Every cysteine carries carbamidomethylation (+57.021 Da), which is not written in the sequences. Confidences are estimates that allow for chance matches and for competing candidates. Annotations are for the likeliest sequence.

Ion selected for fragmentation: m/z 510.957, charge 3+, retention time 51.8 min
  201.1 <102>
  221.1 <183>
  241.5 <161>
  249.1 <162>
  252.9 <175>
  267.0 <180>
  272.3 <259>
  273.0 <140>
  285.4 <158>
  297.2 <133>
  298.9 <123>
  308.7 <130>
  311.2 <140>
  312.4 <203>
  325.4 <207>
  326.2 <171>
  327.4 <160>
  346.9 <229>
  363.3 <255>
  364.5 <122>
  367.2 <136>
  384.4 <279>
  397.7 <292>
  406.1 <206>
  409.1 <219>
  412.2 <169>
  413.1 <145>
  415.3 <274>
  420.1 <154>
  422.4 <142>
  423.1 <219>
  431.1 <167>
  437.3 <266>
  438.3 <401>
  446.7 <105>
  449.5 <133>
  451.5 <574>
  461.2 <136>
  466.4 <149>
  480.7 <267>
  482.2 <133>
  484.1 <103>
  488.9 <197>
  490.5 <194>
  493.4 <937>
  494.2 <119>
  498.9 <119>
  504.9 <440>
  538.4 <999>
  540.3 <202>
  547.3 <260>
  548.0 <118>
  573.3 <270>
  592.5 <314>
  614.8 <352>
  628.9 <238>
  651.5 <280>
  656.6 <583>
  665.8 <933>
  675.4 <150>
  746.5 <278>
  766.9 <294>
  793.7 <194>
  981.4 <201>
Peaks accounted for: 201.1: b(2), 384.4: b(7)++, 437.3: y(3), 504.9: precursor-H2O+++, 548.0: b(10)++, 651.5: y(5), 665.8: y(11)++
Top hit: AEPINELLTLYVR
Conf.: 90%
Elemental formula: C70H115N17O21 | Calculated mass: 1529.8453 Da | Protein match: Arginine--tRNA ligase (argS, A0A2T5IM40) | Neutral mass: 1529.849 Da

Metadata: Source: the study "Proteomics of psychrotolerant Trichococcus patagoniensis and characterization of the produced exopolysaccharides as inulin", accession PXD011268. Source organism: Trichococcus patagoniensis. Recorded for this sample: strain: DSM 18806T; material: cells; treatment: growth at 30 °C; extract: French press lysate, in-gel tryptic digest; fraction: gel slice a. The peptides come from proteins digested with trypsin. The peptide ions were fragmented by CID; the mass spectrometer was LTQ Orbitrap. Fragments were measured at unit resolution, so match them within 0.5 m/z.